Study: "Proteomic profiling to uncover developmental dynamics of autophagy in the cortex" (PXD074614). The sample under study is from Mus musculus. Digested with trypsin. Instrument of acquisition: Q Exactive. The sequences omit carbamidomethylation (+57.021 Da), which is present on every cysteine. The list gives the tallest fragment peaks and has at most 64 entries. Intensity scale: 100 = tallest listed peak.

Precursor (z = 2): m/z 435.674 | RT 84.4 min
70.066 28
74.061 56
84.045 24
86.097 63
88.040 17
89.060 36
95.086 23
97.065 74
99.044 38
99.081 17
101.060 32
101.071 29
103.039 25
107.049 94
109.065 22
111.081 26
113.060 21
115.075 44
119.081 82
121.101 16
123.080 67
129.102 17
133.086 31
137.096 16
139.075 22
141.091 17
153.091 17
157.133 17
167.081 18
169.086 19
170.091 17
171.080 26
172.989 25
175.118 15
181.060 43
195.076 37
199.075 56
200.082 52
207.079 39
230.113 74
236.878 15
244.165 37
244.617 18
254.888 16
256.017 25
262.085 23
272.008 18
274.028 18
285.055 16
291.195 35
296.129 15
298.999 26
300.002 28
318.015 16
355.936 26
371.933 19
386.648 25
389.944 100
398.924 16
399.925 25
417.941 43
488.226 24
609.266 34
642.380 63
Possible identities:
1. NM[Oxidation]SAM[Oxidation]ER (fair)
Marked peaks: 175.118 (y1); 609.266 (y5); 262.085 (b2); 296.129 (y5-H2O 2+); 84.045 (imm(E-H2O))